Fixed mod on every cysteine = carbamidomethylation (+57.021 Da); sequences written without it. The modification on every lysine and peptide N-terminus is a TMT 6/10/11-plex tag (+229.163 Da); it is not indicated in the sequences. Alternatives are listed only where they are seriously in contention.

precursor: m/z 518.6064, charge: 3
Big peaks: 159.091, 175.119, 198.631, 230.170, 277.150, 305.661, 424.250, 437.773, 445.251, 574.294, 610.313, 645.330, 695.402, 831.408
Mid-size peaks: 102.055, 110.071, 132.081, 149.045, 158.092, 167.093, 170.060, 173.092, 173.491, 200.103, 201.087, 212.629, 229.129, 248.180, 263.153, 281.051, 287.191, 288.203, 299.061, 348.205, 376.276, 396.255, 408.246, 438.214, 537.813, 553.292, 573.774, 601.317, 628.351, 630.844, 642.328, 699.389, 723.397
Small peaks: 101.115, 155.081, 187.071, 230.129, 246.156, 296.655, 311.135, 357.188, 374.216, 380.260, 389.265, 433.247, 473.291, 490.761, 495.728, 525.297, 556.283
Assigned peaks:
| m/z | ion |
|---|---|
| 175.12 | y1 |
| 246.16 | y2 |
| 374.22 | y3 |
| 445.25 | y4 |
| 574.29 | y5 |
| 645.33 | y6 |
| 831.41 | y7 |
| 287.19 | b1 |
| 424.25 | b2 |
| 212.63 | b2 2+ |
| 553.29 | b3 |
| 277.15 | b3 2+ |
| 610.31 | b4 |
| 305.66 | b4 2+ |
| 723.40 | b5 |
| 490.76 | b7 2+ |
| 158.09 | y1-NH3 |
| 229.13 | y2-NH3 |
| 357.19 | y3-NH3 |
| 556.28 | y5-H2O |
| 296.66 | b4-H2O 2+ |
| 396.26 | a2 |
| 525.30 | a3 |
| 695.40 | a5 |
| 173.09 | int AE-CO |
| 187.07 | int EG |
| 200.10 | int AQ |
| 201.09 | int AE |
| 102.06 | immonium E |
| 110.07 | immonium H |
| 159.09 | immonium W |
| 230.17 | tag ion |
Candidates, best first: {"GHEGLWAEAQAR": "99%"}
Chemical formula: C65[13C]4H105N20[15N]O20; Precursor mass error: +1.6 ppm; Bonds covered: 11 of 11; Observed mass: 1552.797 Da; Order taken from the database: none

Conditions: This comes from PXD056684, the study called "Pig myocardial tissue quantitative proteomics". The origin of the sample is Sus scrofa domesticus. Experimental condition: strain: Large White; material: myocardial tissue. The peptides result from digestion with trypsin. Instrument: Orbitrap Fusion (fragmentation by HCD).